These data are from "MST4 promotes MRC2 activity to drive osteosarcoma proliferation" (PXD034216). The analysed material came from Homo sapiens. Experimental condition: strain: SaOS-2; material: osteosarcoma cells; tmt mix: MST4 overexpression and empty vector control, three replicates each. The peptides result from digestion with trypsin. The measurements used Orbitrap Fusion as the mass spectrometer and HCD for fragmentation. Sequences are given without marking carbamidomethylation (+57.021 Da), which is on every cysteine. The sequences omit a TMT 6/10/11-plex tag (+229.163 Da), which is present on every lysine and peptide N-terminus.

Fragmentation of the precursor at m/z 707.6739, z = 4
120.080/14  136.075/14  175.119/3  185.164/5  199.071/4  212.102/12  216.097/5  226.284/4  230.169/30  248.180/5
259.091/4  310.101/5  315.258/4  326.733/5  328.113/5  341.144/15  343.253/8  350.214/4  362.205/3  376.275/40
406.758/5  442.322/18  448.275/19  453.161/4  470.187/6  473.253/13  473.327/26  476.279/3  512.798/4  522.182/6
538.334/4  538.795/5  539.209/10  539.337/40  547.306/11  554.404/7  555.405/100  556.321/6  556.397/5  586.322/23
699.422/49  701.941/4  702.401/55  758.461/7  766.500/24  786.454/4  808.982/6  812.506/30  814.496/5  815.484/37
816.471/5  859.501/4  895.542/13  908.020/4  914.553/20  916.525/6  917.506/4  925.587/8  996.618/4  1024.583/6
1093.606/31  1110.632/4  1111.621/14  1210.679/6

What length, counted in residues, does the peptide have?
It has 19 residues.

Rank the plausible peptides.
NEIIILANTTNTELKDLPK
Reliability: confident, 99%

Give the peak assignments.
tag ion (230.169), y1 (376.275), b2 (473.253), y2 (473.327), b4 (699.422), y9^2 (758.461), y10^2 (808.982), b5 (812.506), y11^2 (859.501), y12-NH3^2 (908.020), y12^2 (916.525), b6 (925.587), b7 (996.618)

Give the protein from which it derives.
Twinfilin-1 (TWF1, Q12792), residues 209 to 227.

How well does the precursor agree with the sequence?
Theory gives m/z 707.6742; the error is then -0.4 ppm.